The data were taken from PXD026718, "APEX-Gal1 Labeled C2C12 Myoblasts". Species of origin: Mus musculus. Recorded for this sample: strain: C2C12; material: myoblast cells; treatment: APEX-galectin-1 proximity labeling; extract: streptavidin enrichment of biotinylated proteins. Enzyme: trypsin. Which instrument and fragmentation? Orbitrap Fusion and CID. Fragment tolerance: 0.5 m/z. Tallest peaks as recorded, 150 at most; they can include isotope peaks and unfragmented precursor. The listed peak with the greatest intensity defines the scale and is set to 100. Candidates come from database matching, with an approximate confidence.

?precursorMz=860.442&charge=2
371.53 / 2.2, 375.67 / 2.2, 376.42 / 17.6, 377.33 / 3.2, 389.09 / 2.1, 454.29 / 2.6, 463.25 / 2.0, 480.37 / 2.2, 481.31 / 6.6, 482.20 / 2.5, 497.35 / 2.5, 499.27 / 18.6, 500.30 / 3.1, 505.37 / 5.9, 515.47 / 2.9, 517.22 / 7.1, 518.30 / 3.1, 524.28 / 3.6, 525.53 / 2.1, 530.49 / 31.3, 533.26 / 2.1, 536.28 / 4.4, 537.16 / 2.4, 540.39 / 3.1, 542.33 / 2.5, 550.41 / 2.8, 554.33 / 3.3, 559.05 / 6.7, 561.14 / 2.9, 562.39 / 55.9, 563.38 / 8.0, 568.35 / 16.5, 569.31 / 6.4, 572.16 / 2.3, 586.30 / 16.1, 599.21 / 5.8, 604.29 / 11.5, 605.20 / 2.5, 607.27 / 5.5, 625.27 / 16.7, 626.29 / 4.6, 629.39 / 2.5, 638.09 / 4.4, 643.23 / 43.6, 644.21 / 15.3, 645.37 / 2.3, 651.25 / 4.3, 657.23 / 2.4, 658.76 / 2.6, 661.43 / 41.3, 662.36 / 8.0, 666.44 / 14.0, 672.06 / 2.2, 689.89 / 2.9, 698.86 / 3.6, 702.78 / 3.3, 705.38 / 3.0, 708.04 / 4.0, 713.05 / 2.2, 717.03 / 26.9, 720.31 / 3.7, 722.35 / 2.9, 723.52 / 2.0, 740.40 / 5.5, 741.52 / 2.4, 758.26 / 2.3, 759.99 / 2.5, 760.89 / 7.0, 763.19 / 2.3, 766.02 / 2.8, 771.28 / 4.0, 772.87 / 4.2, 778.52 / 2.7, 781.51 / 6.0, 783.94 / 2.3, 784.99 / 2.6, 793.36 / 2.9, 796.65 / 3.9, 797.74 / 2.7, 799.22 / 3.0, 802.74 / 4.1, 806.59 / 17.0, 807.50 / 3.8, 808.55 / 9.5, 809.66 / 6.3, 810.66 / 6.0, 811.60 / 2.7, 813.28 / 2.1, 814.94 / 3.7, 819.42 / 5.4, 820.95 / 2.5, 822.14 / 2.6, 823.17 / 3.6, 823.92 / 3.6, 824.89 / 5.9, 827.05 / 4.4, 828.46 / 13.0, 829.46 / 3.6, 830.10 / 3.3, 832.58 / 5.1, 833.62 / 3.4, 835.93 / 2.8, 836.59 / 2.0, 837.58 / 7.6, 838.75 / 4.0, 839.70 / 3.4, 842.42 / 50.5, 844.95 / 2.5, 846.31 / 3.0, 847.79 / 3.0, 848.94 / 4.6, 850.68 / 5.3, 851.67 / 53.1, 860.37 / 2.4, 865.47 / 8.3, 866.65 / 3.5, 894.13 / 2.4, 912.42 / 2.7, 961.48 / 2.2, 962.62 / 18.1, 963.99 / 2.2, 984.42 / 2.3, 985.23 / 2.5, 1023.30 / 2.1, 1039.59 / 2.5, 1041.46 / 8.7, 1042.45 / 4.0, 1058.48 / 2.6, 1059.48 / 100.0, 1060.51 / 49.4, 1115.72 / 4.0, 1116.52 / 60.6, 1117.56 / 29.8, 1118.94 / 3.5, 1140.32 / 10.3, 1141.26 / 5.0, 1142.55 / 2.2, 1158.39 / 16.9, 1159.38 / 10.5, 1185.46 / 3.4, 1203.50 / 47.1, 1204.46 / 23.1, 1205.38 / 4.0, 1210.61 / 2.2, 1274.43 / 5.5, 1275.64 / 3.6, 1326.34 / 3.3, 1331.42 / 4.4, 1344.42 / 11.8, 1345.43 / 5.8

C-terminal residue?
Lysine, K.

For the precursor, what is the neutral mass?
It is 1718.869 Da, since (m/z − 1.00728) × 2 gives that value.

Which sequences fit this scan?
TGETGASGPPGFVGEK(tmt) 99%

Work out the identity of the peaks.
376.42 -> y1; 377.33 -> y1 isotope; 389.09 -> b4; 499.27 -> b6-H2O; 500.30 -> b6-H2O isotope; 505.37 -> y2; 517.22 -> b6; 518.30 -> b6 isotope; 530.49 -> y8 2+; 562.39 -> y3; 563.38 -> y3 isotope; 586.30 -> b7-H2O; 604.29 -> b7; 605.20 -> b7 isotope; 643.23 -> b8-H2O; 644.21 -> b8-H2O isotope; 661.43 -> y4; 662.36 -> y4 isotope; 666.44 -> y12 2+; 717.03 -> y13 2+; 758.26 -> b9; 808.55 -> y5; 809.66 -> y5 isotope; 851.67 -> precursor-H2O 2+; 865.47 -> y6; 866.65 -> y6 isotope; 912.42 -> b11; 962.62 -> y7; 1041.46 -> b12-H2O; 1042.45 -> b12-H2O isotope; 1059.48 -> y8 or b12; 1116.52 -> y9; 1117.56 -> y9 isotope; 1158.39 -> b13; 1159.38 -> b13 isotope; 1203.50 -> y10; 1204.46 -> y10 isotope; 1344.42 -> b15; 1345.43 -> b15 isotope